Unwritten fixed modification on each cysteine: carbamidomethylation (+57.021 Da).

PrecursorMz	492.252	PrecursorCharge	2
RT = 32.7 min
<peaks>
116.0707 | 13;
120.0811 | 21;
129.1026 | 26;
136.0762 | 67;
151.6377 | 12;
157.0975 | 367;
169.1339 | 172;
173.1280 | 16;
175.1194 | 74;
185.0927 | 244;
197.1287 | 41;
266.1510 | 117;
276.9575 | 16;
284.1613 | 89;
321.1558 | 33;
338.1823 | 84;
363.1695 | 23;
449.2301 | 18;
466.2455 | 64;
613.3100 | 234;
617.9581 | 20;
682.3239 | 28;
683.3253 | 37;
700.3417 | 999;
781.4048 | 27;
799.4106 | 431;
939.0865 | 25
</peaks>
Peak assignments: 175.1194: y1 +R, 338.1823: y2 +Y, 466.2455: y3 +Q, 613.3100: y4 +F, 700.3417: y5 +S, 799.4106: y6 +V, 185.0927: b2 +SP, 284.1613: b3 +V, 321.1558: y2-NH3, 781.4048: y6-H2O, 266.1510: b3-H2O, 157.0975: a2, 169.1339: int PV-CO, 197.1287: int PV, 363.1695: int SFQ, 120.0811: Imm-F, 136.0762: Imm-Y
Assignment: SPVSFQYR 0.99
Mods: none; Monoisotopic mass: 982.4872 Da; Matched intensity: 94%; Backbone bonds with an ion: 6 of 7; Precursor neutral mass: 982.489 Da; Stretches of unproven order: S1-P2

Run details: The origin of the sample is Homo sapiens. Note that fragmentation was by HCD.